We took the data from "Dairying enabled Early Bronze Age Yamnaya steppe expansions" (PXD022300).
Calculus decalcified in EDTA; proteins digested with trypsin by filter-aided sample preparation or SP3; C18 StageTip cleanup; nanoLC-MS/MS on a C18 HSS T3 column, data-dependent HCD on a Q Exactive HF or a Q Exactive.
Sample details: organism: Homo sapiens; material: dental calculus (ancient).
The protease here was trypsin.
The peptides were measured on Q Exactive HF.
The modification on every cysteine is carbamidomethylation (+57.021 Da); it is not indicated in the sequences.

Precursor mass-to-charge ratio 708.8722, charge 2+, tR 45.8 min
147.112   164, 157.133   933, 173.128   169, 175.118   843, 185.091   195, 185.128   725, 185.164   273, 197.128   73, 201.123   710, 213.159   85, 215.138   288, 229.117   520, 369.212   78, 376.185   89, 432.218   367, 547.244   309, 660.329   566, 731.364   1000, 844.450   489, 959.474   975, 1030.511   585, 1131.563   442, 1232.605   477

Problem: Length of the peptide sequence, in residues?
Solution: Residue count: 14.

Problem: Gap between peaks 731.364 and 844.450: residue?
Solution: The match is leucine or isoleucine (L/I): gap 113.086, residue mass 113.084.

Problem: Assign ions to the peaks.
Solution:
175.118	y(1)
432.218	y(4)
547.244	y(5)
660.329	y(6)
731.364	y(7)
844.450	y(8)
959.474	y(9)
1030.511	y(10)
1131.563	y(11)
1232.605	y(12)
185.128	b(2)
369.212	b(4)-H2O
157.133	a(2)
197.128	int. IT-H2O
201.123	int. N(deam)L-CO
215.138	int. IT
229.117	int. N(deam)L

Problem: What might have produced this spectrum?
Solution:
  AITTAN(deam)LALDAADR (confidence 99%)

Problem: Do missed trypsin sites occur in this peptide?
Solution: None were missed.

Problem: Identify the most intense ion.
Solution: m/z 731.364, ion y(7), the last 7 residues (ALDAADR), charge 1+.

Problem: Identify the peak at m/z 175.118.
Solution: At m/z 175.118 the ion is y(1), which denotes the last residue (R), charge 1+.